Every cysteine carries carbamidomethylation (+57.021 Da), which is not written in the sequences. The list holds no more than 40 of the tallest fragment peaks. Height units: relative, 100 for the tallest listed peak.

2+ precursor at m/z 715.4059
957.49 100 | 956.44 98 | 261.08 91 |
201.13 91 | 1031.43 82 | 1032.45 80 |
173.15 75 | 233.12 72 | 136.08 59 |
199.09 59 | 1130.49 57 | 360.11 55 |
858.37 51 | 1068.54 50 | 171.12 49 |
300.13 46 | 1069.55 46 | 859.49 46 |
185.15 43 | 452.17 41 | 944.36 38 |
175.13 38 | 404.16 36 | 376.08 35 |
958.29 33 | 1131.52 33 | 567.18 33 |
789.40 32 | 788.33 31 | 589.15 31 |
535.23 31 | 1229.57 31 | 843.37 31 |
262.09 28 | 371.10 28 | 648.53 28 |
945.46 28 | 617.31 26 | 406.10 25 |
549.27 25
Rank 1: VVYPLLQQNLDK 90%
Mods: none | Monoisotopic mass: 1428.7977 Da | Precursor mass error: -0.3 ppm | Explained intensity: 15% | Backbone bonds with an ion: 4 of 11 | Neutral mass: 1428.797 Da
Peak assignments: 617.31 (y5), 858.37 (y7), 1068.54 (y9), 199.09 (b2), 171.12 (a2), 136.08 (Y immonium)

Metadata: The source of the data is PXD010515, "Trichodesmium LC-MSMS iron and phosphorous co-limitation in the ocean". Taxonomy: Trichodesmium erythraeum IMS101. Sample details: strain: IMS101. The proteins were cleaved with trypsin. Instrument of acquisition: Orbitrap Fusion. Fragment tolerance: 0.5 m/z.